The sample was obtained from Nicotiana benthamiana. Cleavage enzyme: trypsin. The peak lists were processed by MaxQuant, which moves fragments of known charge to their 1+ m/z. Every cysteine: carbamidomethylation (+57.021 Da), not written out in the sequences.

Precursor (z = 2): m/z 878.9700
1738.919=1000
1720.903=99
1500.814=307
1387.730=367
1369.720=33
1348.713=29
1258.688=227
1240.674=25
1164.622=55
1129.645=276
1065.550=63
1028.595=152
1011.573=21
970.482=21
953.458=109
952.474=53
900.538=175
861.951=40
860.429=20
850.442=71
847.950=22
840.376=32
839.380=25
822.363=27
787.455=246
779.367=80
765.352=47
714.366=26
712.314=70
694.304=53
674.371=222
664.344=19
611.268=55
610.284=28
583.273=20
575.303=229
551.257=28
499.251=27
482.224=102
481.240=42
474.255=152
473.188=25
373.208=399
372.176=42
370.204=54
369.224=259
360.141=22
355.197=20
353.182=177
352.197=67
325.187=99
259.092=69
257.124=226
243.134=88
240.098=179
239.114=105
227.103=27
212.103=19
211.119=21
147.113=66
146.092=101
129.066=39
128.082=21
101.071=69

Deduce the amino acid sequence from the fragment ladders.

The uncharged mass of the precursor at m/z 878.9700 (2+) is 1755.925 Da.

y series from the C-terminal end, starting value H2O + H+ (19.018):
y1 147.113: +128.095 = K
y3 373.208: +226.095 = a mass that would fit E + P
y4 474.255: +101.047 = T
y5 575.303: +101.048 = T
y6 674.371: +99.068 = V
y7 787.455: +113.084 = L/I
y8 900.538: +113.083 = L/I
y9 1028.595: +128.057 = Q
y10 1129.645: +101.050 = T
y11 1258.688: +129.043 = E
y12 1387.730: +129.042 = E
y13 1500.814: +113.084 = L/I
From the final y ion to the full peptide (MH+): 256.12 = possibly Q + Q

b series | from N-terminus | start H+ (1.007):
b2 257.124: +256.117 = possibly Q + Q
b3 370.204: +113.080 = L/I
b4 499.251: +129.047 = E
b 970.482: +471.231 = a gap, not read here

Partial sequence: (256.117 Da)LEETQLLVTT(226.095 Da)K. I and L are not distinguished.

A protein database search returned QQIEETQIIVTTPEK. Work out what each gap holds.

256.117 = QQ (calculated 256.117)
226.095 = PE (calculated 226.095)
Peptide mass: 1755.925 Da (calculated).

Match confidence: high
Peak annotations: a1 = 101.07; y1 = 147.11; int PE = 227.10; b2-H2O = 239.11; b2-NH3 = 240.10; int IE = 243.13; b2 = 257.12; int EE = 259.09; b3-H2O = 352.20; b3-NH3 = 353.18; y3-H2O = 355.20; int EET = 360.14; b3 = 370.20; int IEE = 372.18; y3 = 373.21; y4 = 474.26; b4-H2O = 481.24; b4-NH3 = 482.22; b4 = 499.25; y5 = 575.30; b5-H2O = 610.28; b5-NH3 = 611.27; y6 = 674.37; b6-NH3 = 712.31; y7 = 787.46; b7-NH3 = 840.38; y8 = 900.54; b8-H2O = 952.47; b8-NH3 = 953.46; b8 = 970.48; y9-NH3 = 1011.57; y9 = 1028.60; b9-H2O = 1065.55; y10 = 1129.65; b10-H2O = 1164.62; y11-H2O = 1240.67; y11 = 1258.69; y12-H2O = 1369.72; y12 = 1387.73; y13 = 1500.81